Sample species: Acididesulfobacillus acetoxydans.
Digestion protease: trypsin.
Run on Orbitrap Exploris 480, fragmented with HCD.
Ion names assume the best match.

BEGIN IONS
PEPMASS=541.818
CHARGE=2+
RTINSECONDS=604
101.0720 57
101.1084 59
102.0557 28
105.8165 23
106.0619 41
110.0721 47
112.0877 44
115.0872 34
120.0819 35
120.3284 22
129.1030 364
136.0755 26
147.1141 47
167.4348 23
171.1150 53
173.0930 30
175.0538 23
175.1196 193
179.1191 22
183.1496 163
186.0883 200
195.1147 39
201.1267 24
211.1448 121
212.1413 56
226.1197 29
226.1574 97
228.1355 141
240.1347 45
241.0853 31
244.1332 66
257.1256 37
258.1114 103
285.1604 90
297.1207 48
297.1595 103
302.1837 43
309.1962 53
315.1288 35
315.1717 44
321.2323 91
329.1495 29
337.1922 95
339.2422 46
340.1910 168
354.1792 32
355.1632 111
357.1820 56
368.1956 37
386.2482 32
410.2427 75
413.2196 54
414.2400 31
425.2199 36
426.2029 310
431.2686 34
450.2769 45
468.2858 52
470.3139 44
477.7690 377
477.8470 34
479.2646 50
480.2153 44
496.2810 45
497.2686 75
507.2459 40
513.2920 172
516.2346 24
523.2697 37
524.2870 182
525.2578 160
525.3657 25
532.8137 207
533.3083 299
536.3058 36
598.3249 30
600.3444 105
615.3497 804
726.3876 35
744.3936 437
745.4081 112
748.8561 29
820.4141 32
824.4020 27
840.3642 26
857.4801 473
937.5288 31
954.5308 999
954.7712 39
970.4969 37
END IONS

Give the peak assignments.
y1 175.1196, y5 615.3497, y6 744.3936, y7 857.4801, y8 954.5308, y8(2+) 477.7690, b2 226.1574, b3 339.2422, b4 468.2858, y5-NH3 598.3249, y6-H2O 726.3876, b3-H2O 321.2323, b4-H2O 450.2769, a1 101.1084, p-H2O(2+) 532.8137, p-NH3(2+) 533.3083, internal PL-CO 183.1496, internal PL 211.1448, internal PLE 340.1910, imm. E 102.0557, imm. R-NH3 112.0877

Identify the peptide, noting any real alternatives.
KPLEPLTER
Certainty: high

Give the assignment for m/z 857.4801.
m/z 857.4801 represents y7, namely the last 7 residues (LEPLTER), charge 1+.

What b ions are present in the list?
b2, b3 and b4.

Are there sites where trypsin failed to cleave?
There are none.